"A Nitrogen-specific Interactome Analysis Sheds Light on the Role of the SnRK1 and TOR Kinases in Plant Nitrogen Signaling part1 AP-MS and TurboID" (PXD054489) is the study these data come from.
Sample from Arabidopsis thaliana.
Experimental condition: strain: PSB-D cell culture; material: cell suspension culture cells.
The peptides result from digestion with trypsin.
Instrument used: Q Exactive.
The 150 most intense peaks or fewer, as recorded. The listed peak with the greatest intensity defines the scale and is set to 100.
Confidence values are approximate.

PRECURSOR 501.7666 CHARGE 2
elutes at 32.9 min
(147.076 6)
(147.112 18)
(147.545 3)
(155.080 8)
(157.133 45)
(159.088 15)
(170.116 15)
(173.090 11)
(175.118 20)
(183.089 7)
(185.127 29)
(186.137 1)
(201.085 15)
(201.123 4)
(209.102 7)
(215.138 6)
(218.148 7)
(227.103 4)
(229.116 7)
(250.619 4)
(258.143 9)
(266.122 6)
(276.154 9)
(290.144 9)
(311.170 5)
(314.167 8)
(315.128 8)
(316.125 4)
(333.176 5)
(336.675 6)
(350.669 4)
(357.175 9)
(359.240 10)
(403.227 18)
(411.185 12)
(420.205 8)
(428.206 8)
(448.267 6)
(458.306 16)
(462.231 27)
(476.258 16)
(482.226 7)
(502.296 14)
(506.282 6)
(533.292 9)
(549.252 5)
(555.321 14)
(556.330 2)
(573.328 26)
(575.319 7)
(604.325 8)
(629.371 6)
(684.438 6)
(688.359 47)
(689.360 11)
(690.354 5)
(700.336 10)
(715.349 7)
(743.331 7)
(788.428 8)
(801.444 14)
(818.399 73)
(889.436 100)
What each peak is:
* 147.11 = y1
* 157.13 = a2
* 159.09 = imm W
* 173.09 = internal AE-CO
* 185.13 = b2
* 201.09 = internal AE
* 258.14 = y2-H2O
* 276.15 = y2
* 314.17 = b3
* 315.13 = internal AEN
* 316.13 = internal WE
* 336.68 = y5-NH3^2
* 357.18 = internal ENL
* 411.19 = b4-NH3
* 428.21 = b4
* 462.23 = y3
* 575.32 = y4
* 818.40 = y6
* 889.44 = y7
Peptide: LAENLWEK (0.99)
Modified residues: none | Theoretical neutral mass: 1001.5182 Da | Intensity explained: 50% | Observed mass: 1001.519 Da